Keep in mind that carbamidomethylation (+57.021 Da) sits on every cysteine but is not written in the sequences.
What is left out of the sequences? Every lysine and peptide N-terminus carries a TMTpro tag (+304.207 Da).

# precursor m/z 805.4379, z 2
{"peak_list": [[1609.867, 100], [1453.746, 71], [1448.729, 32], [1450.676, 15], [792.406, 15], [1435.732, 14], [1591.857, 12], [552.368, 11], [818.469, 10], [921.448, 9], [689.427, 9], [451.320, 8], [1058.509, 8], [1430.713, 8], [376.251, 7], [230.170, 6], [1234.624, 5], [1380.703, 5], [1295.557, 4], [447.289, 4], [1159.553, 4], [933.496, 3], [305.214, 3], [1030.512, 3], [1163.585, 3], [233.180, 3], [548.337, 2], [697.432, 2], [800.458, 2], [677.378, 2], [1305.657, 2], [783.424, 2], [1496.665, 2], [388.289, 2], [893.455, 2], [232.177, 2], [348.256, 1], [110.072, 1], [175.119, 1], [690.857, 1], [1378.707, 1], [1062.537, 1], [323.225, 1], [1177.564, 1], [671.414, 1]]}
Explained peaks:
m/z 110.072: imm(H)
m/z 305.214: intact tag
m/z 348.256: a1
m/z 376.251: b1
m/z 447.289: b2
m/z 451.320: y1
m/z 548.337: b3
m/z 552.368: y2
m/z 671.414: y3-H2O
m/z 677.378: b4
m/z 689.427: y3
m/z 792.406: b5
m/z 800.458: y4-H2O
m/z 818.469: y4
m/z 893.455: a6
m/z 921.448: b6
m/z 933.496: y5
m/z 1030.512: a7
m/z 1058.509: b7
m/z 1062.537: y6
m/z 1159.553: b8
m/z 1163.585: y7
m/z 1234.624: y8
m/z 1609.867: p
Peptide call: AATEDEHTK, 99%
Modifications: only the fixed ones; Chemical formula: C56[13C]14H114N14[15N]4O24; Calculated monoisotopic mass: 1608.8604 Da; Intensity explained: 54%; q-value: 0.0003; Protein match: MICOS complex subunit MIC19 (CHCHD3, A0A9F3QSY4); Protein's organism: Python bivittatus; Measured neutral mass: 1608.861 Da

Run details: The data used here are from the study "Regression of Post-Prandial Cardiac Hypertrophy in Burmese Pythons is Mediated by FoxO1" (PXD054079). The biological material was derived from Python bivittatus. Experimental condition: material: heart ventricle tissue; mixed: pooled feeding timepoints (TMT multiplex). The sample was digested using trypsin. The peptides were measured on Q Exactive HF-X. Peaks come from MaxQuant's processed lists, in which most multiply charged fragments are given as 1+.